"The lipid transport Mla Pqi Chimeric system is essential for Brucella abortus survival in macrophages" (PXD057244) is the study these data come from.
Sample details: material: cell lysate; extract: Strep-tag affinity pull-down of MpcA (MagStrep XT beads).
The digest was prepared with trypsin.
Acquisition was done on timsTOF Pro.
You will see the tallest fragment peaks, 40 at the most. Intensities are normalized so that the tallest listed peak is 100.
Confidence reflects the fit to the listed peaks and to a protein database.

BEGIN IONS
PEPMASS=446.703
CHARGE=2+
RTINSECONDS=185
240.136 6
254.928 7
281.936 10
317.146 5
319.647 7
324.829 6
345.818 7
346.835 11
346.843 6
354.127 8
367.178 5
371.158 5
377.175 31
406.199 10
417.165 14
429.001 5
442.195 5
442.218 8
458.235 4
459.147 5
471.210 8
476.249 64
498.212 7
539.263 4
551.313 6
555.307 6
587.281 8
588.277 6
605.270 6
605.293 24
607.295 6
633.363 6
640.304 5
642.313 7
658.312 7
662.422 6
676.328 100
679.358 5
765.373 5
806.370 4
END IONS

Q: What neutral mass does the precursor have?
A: Evaluating 2 × (m/z − 1.00728) gives 891.391 Da.

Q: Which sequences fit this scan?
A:
- SEAEVSDR	0.99

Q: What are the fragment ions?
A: y6 676.328, y4 476.249, y3 377.175, y5 605.293, b4 417.165, y5-H2O 587.281, y6-H2O 658.312, y4-H2O 458.235